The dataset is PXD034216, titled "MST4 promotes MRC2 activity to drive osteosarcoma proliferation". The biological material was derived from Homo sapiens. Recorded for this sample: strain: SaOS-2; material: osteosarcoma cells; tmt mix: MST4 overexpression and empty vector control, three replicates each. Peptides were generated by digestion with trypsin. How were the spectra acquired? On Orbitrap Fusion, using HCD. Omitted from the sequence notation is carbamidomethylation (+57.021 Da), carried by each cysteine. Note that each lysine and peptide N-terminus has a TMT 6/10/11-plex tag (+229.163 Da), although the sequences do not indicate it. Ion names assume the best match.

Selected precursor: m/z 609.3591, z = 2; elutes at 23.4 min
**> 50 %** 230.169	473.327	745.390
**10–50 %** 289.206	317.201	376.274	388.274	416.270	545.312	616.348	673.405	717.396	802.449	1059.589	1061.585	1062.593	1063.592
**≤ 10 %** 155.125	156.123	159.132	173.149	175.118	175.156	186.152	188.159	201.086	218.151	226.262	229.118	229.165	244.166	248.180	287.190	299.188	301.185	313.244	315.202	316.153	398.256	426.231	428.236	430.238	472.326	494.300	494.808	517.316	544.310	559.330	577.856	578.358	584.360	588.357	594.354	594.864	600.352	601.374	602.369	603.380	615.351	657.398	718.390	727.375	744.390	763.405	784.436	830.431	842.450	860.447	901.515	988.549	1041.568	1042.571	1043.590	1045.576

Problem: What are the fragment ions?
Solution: 376.27 -> y1, 473.33 -> y2, 602.37 -> y3, 673.41 -> y4, 802.45 -> y5, 901.52 -> y6, 317.20 -> b1, 416.27 -> b2, 545.31 -> b3, 616.35 -> b4, 745.39 -> b5, 842.45 -> b6, 584.36 -> y3-H2O, 784.44 -> y5-H2O, 398.26 -> b2-H2O, 727.38 -> b5-H2O, 289.21 -> a1, 388.27 -> a2, 517.32 -> a3, 588.36 -> a4, 717.40 -> a5, 600.35 -> p-H2O++, 201.09 -> internal EA, 229.12 -> internal VE, 230.17 -> intact tag

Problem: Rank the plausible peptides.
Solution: SVEAEPK, near certain, 99%

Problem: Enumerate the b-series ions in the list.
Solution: b1, b2, b3, b4, b5 and b6.

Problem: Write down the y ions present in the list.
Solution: y1, y2, y3, y4, y5 and y6.

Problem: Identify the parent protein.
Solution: Oxysterol-binding protein-related protein 1 (OSBPL1A, Q9BXW6), residues 683 to 689.